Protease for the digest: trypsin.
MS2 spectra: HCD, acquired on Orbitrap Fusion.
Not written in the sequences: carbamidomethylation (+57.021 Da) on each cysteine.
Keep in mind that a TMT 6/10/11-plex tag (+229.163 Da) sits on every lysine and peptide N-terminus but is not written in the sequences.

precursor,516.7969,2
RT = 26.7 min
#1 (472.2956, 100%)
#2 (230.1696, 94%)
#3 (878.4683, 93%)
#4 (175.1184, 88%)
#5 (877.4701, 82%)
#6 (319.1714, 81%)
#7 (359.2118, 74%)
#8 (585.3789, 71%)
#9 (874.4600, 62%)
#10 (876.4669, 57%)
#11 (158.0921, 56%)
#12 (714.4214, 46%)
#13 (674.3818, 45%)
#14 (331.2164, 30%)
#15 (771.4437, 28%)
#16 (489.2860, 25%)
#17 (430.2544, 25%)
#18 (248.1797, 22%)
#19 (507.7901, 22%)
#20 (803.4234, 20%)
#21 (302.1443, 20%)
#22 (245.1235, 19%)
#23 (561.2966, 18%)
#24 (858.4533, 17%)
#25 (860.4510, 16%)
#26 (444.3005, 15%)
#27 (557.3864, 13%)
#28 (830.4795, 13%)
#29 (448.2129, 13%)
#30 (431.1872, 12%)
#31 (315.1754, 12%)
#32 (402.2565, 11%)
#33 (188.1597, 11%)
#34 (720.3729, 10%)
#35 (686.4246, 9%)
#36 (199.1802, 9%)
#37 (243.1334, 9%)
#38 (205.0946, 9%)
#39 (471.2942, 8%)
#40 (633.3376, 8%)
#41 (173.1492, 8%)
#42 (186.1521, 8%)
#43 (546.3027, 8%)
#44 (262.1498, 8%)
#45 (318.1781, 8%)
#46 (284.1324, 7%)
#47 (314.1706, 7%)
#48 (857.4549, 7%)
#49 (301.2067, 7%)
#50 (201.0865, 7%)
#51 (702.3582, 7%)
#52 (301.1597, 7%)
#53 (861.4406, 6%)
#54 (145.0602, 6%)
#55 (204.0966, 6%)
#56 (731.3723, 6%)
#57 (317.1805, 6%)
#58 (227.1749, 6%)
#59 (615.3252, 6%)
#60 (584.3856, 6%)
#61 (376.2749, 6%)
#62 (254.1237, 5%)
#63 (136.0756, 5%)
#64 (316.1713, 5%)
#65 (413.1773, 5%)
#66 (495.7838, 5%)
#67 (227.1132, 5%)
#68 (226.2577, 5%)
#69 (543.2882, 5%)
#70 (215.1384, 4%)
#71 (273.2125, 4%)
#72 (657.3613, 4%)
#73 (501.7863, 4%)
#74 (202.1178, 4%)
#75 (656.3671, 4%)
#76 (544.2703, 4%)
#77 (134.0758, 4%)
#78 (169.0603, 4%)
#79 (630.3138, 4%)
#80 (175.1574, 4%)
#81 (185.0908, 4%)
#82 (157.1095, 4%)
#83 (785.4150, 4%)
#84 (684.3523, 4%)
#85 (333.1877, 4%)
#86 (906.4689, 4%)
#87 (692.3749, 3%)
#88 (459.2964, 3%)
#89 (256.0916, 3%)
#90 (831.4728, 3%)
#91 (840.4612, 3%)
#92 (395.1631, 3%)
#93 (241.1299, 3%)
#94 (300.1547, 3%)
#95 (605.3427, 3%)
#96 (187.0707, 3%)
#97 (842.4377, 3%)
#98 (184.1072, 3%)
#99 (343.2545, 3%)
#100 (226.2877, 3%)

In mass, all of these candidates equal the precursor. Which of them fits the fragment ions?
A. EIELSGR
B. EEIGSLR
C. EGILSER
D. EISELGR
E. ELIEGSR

ELIEGSR, candidate E.

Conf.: firm
Interpreted peaks:
- int GS, 145.0602
- y1-H2O, 157.1095
- y1-NH3, 158.0921
- int EG-H2O, 169.0603
- y1, 175.1184
- int EG, 187.0707
- int LI-CO, 199.1802
- int IE-CO, 215.1384
- int LI, 227.1749
- intact tag, 230.1696
- int IE, 243.1334
- y2-NH3, 245.1235
- y2, 262.1498
- int IEG, 300.1547
- y3-H2O, 301.1597
- y3-NH3, 302.1443
- y3, 319.1714
- a1, 331.2164
- b1, 359.2118
- y4-NH3, 431.1872
- a2, 444.3005
- y4, 448.2129
- b2, 472.2956
- parent-H2O++, 507.7901
- y5-H2O, 543.2882
- y5-NH3, 544.2703
- a3, 557.3864
- y5, 561.2966
- b3, 585.3789
- y6-H2O, 656.3671
- y6-NH3, 657.3613
- y6, 674.3818
- a4, 686.4246
- b4, 714.4214
- b5, 771.4437
- b6-H2O, 840.4612